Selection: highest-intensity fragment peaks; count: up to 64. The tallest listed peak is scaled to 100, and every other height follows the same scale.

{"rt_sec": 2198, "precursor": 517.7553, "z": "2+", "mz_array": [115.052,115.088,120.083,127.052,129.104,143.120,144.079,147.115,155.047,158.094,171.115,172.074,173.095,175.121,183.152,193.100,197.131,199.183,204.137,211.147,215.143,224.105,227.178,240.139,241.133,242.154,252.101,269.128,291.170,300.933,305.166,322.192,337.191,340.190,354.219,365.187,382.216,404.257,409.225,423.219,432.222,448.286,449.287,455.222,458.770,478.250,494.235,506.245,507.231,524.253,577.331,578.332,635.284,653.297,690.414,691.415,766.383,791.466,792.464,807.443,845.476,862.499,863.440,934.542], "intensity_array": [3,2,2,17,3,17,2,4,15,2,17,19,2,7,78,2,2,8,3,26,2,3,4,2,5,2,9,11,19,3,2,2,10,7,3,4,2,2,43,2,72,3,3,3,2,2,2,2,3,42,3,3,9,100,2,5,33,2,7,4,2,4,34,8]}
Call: GNPIEN[Deamidated]SFR
Certainty: high
Alternative assignments: none close
Mods: deamidation on N6
Molecular formula: C44H67N13O16
Precursor error: +12.7 ppm
Backbone bonds with an ion: 7 of 8
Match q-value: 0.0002
Observed mass: 1033.496 Da
Fragment ions: {"imm. F": 120.083, "a2": 144.079, "b2-NH3": 155.047, "y1-NH3": 158.094, "b2": 172.074, "y1": 175.121, "int PI-CO": 183.152, "int PI": 211.147, "a3": 241.133, "b3-NH3": 252.101, "b3": 269.128, "y2-NH3": 305.166, "y2": 322.192, "int PIE": 340.190, "a4": 354.219, "b4-NH3": 365.187, "b4": 382.216, "y3": 409.225, "y7-H2O++": 423.219, "y7++": 432.222, "int PIEN[Deamidated]": 455.222, "b5-NH3": 494.235, "y4-H2O": 506.245, "y4-NH3": 507.231, "y4": 524.253, "y5-H2O": 635.284, "y5": 653.297, "y6": 766.383, "y7": 863.440}

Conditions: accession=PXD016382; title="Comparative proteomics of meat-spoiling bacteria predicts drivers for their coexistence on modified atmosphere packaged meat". Experimental condition: material: bacterial cells; medium: meat simulation medium; time: exponential growth phase. Cleaved with trypsin. Instrument: Q Exactive HF-X (fragmentation by HCD).